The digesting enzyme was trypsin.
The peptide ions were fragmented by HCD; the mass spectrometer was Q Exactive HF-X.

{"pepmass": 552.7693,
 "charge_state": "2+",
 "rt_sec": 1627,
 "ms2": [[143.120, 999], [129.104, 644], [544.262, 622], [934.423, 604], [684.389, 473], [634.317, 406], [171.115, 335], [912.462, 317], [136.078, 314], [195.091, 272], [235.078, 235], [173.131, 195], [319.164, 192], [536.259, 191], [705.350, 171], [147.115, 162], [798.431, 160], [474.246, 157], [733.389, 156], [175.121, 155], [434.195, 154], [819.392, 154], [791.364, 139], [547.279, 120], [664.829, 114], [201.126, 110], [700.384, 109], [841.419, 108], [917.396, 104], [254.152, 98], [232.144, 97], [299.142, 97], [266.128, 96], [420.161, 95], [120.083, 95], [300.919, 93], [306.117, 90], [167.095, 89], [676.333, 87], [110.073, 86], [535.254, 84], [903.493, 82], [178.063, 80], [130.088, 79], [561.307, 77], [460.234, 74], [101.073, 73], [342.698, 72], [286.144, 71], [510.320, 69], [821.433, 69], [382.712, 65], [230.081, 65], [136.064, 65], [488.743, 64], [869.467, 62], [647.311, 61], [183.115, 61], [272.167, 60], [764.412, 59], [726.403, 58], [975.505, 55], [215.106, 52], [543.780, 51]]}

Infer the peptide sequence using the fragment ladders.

The precursor ion (m/z 552.7693, charge 2+) has a neutral mass of 1103.524 Da.

y ladder (C-terminus first), start = water + proton (19.018):
y1 147.115: +128.097 = K
y3 319.164: +172.049 = a gap that could be D + G
y4 434.195: +115.031 = D
y5 547.279: +113.084 = L/I
y6 634.317: +87.038 = S
y7 705.350: +71.033 = A
y8 819.392: +114.042 = N
y9 934.423: +115.031 = D
Difference between MH+ and the last y ion: 170.11 = a gap that could be A + V, or G + L/I

The b series goes from the N-terminus, and its starting value is a proton (1.007):
b2 171.115: +170.108 = a gap that could be A + V, or G + L/I
b3 286.144: +115.029 = D

The steps fix {170.108}DNASLD{172.049}K, where a mass stands for residues that they leave open. Leu and Ile weigh the same, so both are written L.

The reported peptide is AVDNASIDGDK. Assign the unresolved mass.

AV accounts for the 170.108 gap (calc. 170.106).
GD accounts for the 172.049 gap (calc. 172.048).
Total: 1103.509 Da calculated, 1103.524 Da from the precursor.

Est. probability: 99%
Identified fragments:
- 147.115: y(1)
- 319.164: y(3)
- 434.195: y(4)
- 547.279: y(5)
- 634.317: y(6)
- 705.350: y(7)
- 819.392: y(8)
- 934.423: y(9)
- 171.115: b(2)
- 286.144: b(3)
- 129.104: y(1)-H2O
- 130.088: y(1)-NH3
- 917.396: y(9)-NH3
- 143.120: a(2)
- 544.262: p-NH3(2+)
Probably co-isolated: M(ox)SANPIANGGR [z=2] - y(1) 175.121, y(2) 232.144, b(2) 235.078, b(3) 306.117, b(4) 420.161, y(5) 474.246, y(7) 684.389, y(8) 798.431, y(9) 869.467